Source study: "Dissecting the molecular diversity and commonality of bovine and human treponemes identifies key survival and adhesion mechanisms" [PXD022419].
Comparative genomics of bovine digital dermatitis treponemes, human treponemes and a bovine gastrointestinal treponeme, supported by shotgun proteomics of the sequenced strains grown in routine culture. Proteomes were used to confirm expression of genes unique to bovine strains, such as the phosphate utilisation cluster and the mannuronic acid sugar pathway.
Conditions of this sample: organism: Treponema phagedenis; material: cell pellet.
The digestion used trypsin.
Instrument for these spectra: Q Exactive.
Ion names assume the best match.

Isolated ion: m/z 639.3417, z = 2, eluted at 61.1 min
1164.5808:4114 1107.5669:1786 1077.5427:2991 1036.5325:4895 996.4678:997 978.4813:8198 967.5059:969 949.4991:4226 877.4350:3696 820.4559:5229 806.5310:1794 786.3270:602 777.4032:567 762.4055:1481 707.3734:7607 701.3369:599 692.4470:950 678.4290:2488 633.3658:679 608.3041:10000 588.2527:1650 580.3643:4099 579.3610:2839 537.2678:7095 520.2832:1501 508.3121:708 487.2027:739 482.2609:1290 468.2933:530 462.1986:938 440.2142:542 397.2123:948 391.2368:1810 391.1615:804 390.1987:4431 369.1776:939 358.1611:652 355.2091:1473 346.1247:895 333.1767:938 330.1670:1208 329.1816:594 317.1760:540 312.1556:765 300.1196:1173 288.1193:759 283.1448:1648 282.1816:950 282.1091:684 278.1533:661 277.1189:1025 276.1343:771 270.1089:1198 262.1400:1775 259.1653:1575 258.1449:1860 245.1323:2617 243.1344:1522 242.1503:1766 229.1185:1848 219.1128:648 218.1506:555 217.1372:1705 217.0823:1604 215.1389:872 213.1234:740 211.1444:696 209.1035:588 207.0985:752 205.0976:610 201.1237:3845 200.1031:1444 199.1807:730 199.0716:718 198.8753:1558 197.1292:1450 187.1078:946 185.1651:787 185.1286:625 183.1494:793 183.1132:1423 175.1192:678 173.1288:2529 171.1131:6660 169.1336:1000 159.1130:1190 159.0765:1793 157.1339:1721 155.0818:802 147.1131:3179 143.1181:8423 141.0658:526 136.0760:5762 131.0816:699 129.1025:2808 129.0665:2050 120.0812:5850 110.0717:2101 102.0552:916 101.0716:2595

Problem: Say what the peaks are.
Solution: 608.30 -> y_6; 143.12 -> a_2; 707.37 -> y_7; 537.27 -> y_5; 171.11 -> b_2; 120.08 -> F immonium; 820.46 -> y_8; 1036.53 -> y_10; 390.20 -> y_4; 949.50 -> y_9; 147.11 -> y_1; 129.10 -> y_1-H2O; 1107.57 -> y_11; 262.14 -> y_2; 242.15 -> b_3; 330.17 -> internal SEL; 270.11 -> internal ASE-H2O; 333.18 -> y_3; 102.06 -> E immonium; 391.16 -> internal FGAD; 276.13 -> internal AFG; 312.16 -> internal SEL-H2O; 288.12 -> internal ASE; 329.18 -> b_4; 440.21 -> b_5-H2O

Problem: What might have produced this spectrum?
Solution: GLASELVAFGADK, 99%